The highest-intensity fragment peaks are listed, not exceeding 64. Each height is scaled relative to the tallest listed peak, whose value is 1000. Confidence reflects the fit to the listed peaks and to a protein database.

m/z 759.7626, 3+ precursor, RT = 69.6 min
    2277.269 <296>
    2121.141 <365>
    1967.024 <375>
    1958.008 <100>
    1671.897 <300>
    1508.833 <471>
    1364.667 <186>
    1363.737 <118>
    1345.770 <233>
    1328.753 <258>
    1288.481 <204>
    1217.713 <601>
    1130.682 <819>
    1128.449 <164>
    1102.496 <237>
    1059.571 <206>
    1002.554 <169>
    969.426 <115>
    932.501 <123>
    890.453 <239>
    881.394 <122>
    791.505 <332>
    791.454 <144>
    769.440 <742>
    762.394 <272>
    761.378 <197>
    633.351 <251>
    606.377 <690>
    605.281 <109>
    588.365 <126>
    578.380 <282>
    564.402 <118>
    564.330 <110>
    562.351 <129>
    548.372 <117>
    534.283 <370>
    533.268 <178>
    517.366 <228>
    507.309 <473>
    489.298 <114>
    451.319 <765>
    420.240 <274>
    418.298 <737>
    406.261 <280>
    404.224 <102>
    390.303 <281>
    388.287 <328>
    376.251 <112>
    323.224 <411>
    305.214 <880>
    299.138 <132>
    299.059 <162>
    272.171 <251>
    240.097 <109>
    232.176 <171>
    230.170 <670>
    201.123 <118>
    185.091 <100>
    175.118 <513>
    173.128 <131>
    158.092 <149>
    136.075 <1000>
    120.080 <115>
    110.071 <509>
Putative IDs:
  [TMTpro]-TTVYYQSPLESK[TMTpro]PR, secure
Modified residues: a TMTpro tag on the N-terminus and a TMTpro tag on K12
Chemical formula: C91[13C]14H167N21[15N]4O30
Cleavages seen: 10 of 13
Neutral mass: 2276.266 Da
Order not fixed by the main ion series: P8-E10, S11-K12
Annotation: 175.118 y1, 272.171 y2, 791.505 y4, 1130.682 y7, 1217.713 y8, 1345.770 y9, 1508.833 y10, 1671.897 y11, 406.261 b1, 507.309 b2, 606.377 b3, 769.440 b4, 932.501 b5, 158.092 y1-17, 1328.753 y9-17, 489.298 b2-18, 588.365 b3-18, 578.380 a3, 2277.269 parent, 173.128 internal TV-28, 185.091 internal SP, 201.123 internal TV, 136.075 imm. Y, 305.214 tag ion
Another precursor seems to contribute: [TMTpro]-IPEDLDETAGR (2+, m/z 760.40): 404.224 y4, 533.268 y5, 761.378 y7, 1102.496 y10

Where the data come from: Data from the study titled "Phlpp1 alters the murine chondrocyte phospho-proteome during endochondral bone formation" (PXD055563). The biological material was derived from Mus musculus. Cleaved with trypsin. The peptides were measured on Orbitrap Fusion Lumos.